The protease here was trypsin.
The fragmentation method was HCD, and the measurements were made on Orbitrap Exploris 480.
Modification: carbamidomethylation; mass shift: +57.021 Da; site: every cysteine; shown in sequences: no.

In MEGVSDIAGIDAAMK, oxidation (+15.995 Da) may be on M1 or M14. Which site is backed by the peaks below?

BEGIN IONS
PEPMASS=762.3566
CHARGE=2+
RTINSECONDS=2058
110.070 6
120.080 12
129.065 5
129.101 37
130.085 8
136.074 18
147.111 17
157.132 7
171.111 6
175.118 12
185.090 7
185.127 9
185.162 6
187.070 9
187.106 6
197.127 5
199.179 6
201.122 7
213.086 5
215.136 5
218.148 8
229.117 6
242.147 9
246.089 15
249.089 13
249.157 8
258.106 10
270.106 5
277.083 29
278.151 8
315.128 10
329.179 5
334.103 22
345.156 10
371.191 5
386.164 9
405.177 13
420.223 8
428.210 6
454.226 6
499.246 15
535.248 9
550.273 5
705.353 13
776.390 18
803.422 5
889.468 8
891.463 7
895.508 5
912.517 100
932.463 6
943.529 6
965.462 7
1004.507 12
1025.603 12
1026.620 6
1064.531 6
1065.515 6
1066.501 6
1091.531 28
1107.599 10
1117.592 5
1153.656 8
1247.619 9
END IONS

When tested against b_2 at 277.083, b_3 at 334.103 and y_11 at 1091.531, the placement at M1 holds and the placement at M14 does not. M[+15.9949]EGVSDIAGIDAAMK, with M1 as the site.

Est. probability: 99%
What each peak is: 129.10 (y_1-H2O); 130.09 (y_1-NH3); 147.11 (y_1); 213.09 (b_2-CH4SO); 242.15 (int IAG); 249.09 (a_2); 258.11 (int DAA); 270.11 (b_3-CH4SO); 277.08 (b_2); 278.15 (y_2); 334.10 (b_3); 371.19 (int IDAA); 420.22 (y_4); 535.25 (y_5); 705.35 (y_7); 776.39 (y_8); 889.47 (y_9); 1004.51 (y_10); 1091.53 (y_11); 1247.62 (y_13)